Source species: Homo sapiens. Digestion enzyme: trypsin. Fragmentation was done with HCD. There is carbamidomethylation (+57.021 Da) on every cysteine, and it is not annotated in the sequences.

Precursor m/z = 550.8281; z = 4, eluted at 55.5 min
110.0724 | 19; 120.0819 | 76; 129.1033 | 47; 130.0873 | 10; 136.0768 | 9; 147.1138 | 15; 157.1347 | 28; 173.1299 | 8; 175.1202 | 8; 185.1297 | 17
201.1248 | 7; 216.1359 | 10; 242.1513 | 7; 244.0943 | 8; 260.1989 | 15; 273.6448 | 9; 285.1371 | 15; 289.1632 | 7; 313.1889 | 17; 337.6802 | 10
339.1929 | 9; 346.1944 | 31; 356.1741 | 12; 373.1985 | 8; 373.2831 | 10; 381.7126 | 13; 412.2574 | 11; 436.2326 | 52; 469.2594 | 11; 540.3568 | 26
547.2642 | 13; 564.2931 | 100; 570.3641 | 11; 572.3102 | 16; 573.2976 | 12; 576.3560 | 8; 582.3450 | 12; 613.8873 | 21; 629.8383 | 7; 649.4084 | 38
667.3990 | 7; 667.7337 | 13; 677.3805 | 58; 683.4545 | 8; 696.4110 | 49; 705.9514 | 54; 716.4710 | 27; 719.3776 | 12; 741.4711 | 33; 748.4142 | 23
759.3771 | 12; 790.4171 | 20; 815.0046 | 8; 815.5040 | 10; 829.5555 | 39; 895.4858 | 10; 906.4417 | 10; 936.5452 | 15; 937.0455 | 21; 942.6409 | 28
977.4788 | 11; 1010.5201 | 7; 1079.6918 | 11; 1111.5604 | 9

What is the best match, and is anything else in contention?
- LSKDQFALAFHLISQKLIK, probability 0.99

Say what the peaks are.
120.0819 = imm(F); 677.3805 = b12-H2O++; 705.9514 = y12++; 696.4110 = y18+++; 129.1033 = y1-H2O; 829.5555 = y7; 649.4084 = y11++; 741.4711 = y13++; 157.1347 = int. AL-CO; 942.6409 = y8; 716.4710 = y6; 540.3568 = y9++; 613.8873 = y10++; 937.0455 = y16++ 13C; 790.4171 = b7; 110.0724 = imm(H); 185.1297 = int. AL; 572.3102 = b5; 936.5452 = y16++; 285.1371 = int. FH; 147.1138 = y1; 260.1989 = y2; 667.7337 = y17+++ 13C; 719.3776 = b6; 356.1741 = int. AFH; 1079.6918 = y9; 469.2594 = int. LAFH; 216.1359 = int. SK; 815.5040 = y14++ 13C; 130.0873 = y1-NH3; 373.2831 = y3; 815.0046 = y14++; 173.1299 = a2; 244.0943 = int. DQ; 629.8383 = b11++; 201.1248 = b2; 667.3990 = y17+++

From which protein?
Epidermal growth factor receptor substrate 15 (EPS15, P42566), residues 277 to 295.

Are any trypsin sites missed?
2: after K3 and K16.

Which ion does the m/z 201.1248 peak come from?
You are looking at b2 at m/z 201.1248, which corresponds to the first 2 residues (LS), charge 1+.

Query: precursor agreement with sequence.
Theory gives m/z 550.8268; the error is then +2.4 ppm.